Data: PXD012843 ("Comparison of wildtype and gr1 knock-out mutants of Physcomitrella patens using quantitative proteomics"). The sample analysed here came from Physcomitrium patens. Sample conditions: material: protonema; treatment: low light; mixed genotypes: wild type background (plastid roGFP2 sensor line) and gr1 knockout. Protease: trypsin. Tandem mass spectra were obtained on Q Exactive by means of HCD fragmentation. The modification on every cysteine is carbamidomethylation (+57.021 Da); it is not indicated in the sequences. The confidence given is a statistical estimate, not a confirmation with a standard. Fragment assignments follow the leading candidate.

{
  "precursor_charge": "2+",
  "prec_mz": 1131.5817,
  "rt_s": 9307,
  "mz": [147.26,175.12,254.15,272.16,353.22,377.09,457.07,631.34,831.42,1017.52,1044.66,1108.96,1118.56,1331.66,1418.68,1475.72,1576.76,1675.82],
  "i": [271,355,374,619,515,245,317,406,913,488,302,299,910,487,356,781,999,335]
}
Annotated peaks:
- 175.12: y1 +R
- 631.34: y5
- 831.42: y7 +AE
- 1017.52: y9 +SV
- 1118.56: y10 +T
- 1331.66: y12 +NV
- 1418.68: y13 +S
- 1475.72: y14 +G
- 1576.76: y15 +T
- 1675.82: y16 +V
- 272.16: b3 +GLT
- 254.15: b3-H2O
- 353.22: b4-H2O
Interpretation: GLTVSEVTGSNVTSVAEDEVLR
Estimated confidence: 90%
Modifications: none; Formula: C94H160N26O38; Calculated monoisotopic mass: 2261.1387 Da; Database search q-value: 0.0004; From protein: Formate dehydrogenase, mitochondrial (LOC112293912, A0A7I4B448); Location: 160-181; Taxon: Physcomitrium patens